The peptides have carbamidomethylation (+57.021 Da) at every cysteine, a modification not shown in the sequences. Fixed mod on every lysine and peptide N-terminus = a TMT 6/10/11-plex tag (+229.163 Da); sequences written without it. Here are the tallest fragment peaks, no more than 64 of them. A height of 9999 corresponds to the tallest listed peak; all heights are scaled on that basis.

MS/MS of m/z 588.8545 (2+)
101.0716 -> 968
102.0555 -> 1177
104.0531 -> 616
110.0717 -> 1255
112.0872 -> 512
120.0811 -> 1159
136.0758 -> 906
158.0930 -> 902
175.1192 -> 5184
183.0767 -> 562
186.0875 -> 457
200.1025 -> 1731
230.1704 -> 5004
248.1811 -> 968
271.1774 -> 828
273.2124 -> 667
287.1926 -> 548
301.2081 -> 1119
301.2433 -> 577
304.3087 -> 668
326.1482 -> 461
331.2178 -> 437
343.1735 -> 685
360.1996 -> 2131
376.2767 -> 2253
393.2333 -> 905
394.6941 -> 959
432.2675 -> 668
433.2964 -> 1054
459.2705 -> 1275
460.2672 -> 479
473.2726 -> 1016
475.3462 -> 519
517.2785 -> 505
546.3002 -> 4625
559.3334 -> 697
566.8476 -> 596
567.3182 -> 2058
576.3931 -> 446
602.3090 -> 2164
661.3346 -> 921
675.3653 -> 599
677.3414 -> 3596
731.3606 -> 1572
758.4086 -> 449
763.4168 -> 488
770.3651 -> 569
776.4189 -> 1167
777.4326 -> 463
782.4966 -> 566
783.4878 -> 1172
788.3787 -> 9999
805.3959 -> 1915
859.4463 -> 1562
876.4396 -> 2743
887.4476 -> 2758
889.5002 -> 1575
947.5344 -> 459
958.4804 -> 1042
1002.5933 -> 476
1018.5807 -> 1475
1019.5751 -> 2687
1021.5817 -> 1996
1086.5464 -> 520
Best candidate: ALTCTLLR (prob. 90%)
Modifications: only the fixed ones
Molecular formula: C48[13C]4H94N13[15N]O14S
Theoretical neutral mass: 1175.6899 Da
Error: +3.8 ppm
Explained intensity: 21%
Backbone bonds with an ion: 6 of 7
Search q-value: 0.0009
Protein match: U6 small nuclear RNA (adenine-(43)-N(6))-methyltransferase (Mettl16, D3Z9M1)
Position in protein: 54-61
Stretches of unproven order: T3-C4
Peak assignments: 112.0872 R-NH3 immonium, 158.0930 y1-NH3, 175.1192 y1, 230.1704 tag ion, 271.1774 y2-NH3, 273.2124 a1, 301.2081 b1, 675.3653 b4, 758.4086 b5-H2O, 763.4168 y6, 776.4189 b5, 889.5002 b6, 1002.5933 b7
Apparently also in the isolation window: GWEEGVAQMSVGQR [z=3] - 360.1996 y3, 459.2705 y4, 473.2726 b2, 546.3002 y5, 677.3414 y6, 731.3606 b4, 788.3787 b5, 805.3959 y7, 876.4396 y8, 887.4476 b6, 958.4804 b7, 1086.5464 b8

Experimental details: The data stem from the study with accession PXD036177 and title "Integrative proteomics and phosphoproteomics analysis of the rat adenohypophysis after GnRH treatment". The sample derives from Rattus norvegicus. Experimental condition: material: adenohypophysis; multiplexed conditions: negative control and GnRH (gonadorelin) treated. The sample was digested using trypsin. Instrument: Q Exactive HF, HCD.